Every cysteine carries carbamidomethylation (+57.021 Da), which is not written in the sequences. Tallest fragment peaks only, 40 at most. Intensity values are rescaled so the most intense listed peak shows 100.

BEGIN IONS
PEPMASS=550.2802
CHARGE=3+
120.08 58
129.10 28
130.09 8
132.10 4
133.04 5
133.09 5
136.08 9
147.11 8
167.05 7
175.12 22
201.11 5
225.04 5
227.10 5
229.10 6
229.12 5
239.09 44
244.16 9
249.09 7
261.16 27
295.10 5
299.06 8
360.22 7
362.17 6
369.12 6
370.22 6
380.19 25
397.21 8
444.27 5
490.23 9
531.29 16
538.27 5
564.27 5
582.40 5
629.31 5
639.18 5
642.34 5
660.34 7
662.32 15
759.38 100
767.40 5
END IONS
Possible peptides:
1. TM[Oxidation]LQIGVMPMLNER 0.99
Molecular formula: C69H121N19O21S3
Error: +2.5 ppm
Explained intensity: 42%
Source protein: Phospholipid transfer protein (PLTP, P55058)
Peak assignments:
y1 175.12
internal MP-CO 201.11
internal MP 229.10
b2 249.09
b3 362.17
y6²⁺ 380.19
b4 490.23
y4 531.29
b6-H2O 642.34
b6 660.34
y5 662.32
y6 759.38

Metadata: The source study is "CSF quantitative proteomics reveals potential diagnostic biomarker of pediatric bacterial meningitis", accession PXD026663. Sample: Homo sapiens. Conditions of this sample: material: cerebrospinal fluid. The sample was digested using trypsin. The measurements were made on Q Exactive. The software merged each recognised isotope cluster into one peak at charge 1.